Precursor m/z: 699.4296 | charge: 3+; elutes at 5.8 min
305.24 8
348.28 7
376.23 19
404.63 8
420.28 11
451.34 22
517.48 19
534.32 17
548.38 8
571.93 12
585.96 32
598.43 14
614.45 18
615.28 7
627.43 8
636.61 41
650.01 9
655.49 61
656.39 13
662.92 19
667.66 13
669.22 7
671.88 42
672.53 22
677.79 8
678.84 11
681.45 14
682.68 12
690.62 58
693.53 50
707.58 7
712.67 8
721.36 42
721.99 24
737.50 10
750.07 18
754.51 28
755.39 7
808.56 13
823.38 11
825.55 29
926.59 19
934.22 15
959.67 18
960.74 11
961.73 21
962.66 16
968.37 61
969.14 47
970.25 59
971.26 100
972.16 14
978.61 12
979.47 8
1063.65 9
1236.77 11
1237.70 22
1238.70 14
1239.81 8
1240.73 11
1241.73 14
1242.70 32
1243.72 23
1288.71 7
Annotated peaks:
- y(1), 451.34
- y(2), 598.43
- y(3), 655.49
- y(4), 754.51
- y(5), 825.55
- y(6), 926.59
- y(7), 1063.65
- y(9), 1288.71
- b(1), 737.50
- b(2), 808.56
- b(4)++, 517.48
- b(5)++, 585.96
- b(6)++, 636.61
- b(7)++, 671.88
- b(8)++, 721.36
- b(9)++, 750.07
- b(10)++, 823.38
- b(6)-H2O++, 627.43
- b(7)-H2O++, 662.92
- b(8)-H2O++, 712.67
- precursor-H2O+++, 693.53
- y(3) isotope, 656.39
- y(4) isotope, 755.39
Candidate: [+304.2071]-K[+304.2071]APQHTAVGFK[+304.2071]
Assignment confidence: 0.99
Modifications: a TMTpro tag on the N-terminus, a TMTpro tag on K1 and a TMTpro tag on K11
Elemental formula: C78[13C]21H161N19[15N]6O23
Theoretical neutral mass: 2095.2724 Da
Mass error: -2.6 ppm
Share of listed intensity explained: 39%
Bond coverage: 9 of 10
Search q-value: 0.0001
Precursor neutral mass: 2095.267 Da
Stretches of unproven order: P3-Q4

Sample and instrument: The sample comes from Homo sapiens. Experimental condition: strain: HEK293T; material: cultured cells; extract: AHA-labelled newly synthesized proteins, streptavidin enrichment. Peptides were produced with trypsin as the protease. Acquisition details: instrument Orbitrap Fusion Lumos, fragmentation CID. Fragment tolerance: 0.5 m/z.